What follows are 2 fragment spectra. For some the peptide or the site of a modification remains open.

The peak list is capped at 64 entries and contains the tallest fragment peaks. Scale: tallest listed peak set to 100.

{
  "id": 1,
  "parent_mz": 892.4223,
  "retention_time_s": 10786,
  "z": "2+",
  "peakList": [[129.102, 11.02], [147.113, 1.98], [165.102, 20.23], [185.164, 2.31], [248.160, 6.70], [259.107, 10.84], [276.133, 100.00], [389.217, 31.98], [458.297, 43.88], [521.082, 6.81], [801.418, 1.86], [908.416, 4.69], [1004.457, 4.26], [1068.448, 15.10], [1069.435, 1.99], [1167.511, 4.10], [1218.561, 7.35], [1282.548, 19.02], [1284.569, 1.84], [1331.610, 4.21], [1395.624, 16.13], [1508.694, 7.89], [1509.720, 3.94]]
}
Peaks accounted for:
147.113: y1 +K
248.160: y2 +T
458.297: y4 +PI
908.416: y8
1068.448: y9 +C[Carbamidomethyl]
1167.511: y10 +V
1282.548: y11 +D
1395.624: y12 +I
1508.694: y13 +I
276.133: b2 +FQ
389.217: b3 +I
129.102: y1-H2O
259.107: b2-NH3
Top candidate: FQIIDVC[Carbamidomethyl]GM[Oxidation]MDPITK
Assignment confidence: possible, 55%
Other contenders: FQIIDVC[Carbamidomethyl]GMM[Oxidation]DPITK, possible, 45%
The peaks do not settle the modification site.

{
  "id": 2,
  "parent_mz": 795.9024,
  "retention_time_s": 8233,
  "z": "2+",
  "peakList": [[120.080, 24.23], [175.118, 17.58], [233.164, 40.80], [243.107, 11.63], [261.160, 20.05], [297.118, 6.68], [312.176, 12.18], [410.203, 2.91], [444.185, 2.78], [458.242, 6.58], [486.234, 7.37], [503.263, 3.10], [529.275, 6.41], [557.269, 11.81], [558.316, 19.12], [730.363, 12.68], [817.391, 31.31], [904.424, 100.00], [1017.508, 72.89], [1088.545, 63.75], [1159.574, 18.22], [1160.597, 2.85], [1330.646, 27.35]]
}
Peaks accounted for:
175.118: y1 +R
312.176: y2 +H
558.316: y4 +FV
730.363: y6 +GD
817.391: y7 +S
904.424: y8 +S
1017.508: y9 +L
1088.545: y10 +A
1159.574: y11 +A
1330.646: y13 +GN
261.160: b2 +FL
503.263: b5 +GNA
486.234: b5-NH3
557.269: b6-NH3
233.164: a2
243.107: internal-GNA
120.080: immonium F
Top candidate: FLGNAALSSGDFVHR
Assignment confidence: confident, 99%

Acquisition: Species of origin: Pseudomonas putida KT2440. Recorded for this sample: strain: PaW85 (KT2440 isogenic); material: whole cells; genotype: rluA deletion; medium: M9 glucose + casamino acids; time: mid-log phase. Proteolytic enzyme: trypsin. MS/MS acquired on LTQ Orbitrap XL.